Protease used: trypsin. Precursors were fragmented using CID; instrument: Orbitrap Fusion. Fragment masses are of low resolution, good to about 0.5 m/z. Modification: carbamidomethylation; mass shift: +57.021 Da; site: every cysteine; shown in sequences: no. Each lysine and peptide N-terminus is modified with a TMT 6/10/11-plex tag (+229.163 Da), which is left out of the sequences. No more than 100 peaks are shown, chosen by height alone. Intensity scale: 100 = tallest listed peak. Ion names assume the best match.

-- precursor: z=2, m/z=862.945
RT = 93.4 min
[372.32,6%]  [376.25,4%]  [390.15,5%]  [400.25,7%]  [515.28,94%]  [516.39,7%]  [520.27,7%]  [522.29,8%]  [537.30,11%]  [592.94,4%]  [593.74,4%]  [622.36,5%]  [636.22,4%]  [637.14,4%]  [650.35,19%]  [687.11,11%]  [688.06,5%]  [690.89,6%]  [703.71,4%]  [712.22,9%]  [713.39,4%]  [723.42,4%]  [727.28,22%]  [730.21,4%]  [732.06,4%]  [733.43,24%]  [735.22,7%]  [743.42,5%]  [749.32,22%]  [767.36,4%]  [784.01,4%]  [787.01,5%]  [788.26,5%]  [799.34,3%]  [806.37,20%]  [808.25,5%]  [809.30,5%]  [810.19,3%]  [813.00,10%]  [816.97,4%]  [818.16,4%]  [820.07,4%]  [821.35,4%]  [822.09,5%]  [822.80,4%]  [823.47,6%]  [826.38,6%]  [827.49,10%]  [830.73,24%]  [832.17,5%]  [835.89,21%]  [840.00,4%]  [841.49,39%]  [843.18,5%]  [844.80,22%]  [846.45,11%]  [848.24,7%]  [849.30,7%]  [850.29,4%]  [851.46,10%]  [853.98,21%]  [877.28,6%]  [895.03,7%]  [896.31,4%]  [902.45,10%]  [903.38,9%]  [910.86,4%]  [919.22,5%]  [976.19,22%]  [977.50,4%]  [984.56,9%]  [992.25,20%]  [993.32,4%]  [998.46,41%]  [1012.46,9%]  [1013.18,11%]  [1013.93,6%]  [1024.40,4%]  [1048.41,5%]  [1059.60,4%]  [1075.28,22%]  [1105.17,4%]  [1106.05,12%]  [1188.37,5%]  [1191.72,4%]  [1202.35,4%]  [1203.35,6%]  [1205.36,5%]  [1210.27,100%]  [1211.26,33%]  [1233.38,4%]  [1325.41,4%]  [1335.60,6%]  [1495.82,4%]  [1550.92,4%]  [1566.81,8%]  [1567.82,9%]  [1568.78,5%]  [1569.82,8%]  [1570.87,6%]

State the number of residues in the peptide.
A total of 13 residues.

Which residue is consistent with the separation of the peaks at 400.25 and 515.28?
For a gap of 115.03, the match is aspartate (D), with residue mass 115.03.

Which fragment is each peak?
998.46 y8+; 1210.27 y10+ +PD; 1325.41 y11+ +D; 400.25 b2+ +GL; 515.28 b3+ +D; 727.28 b5+ +PD; 372.32 a2+; 853.98 p-H2O++; 516.39 b3+ 13C; 1211.26 y10+ 13C

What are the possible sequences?
GLDPDTNYQFAVR - 0.90

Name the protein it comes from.
Pikachurin (EGFLAM, Q63HQ2), residues 205 to 217.

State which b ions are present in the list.
b2, b3 and b5.

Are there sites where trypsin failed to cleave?
No.

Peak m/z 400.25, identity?
m/z 400.25 is due to b2+, that is, the first 2 residues (GL), charge 1+.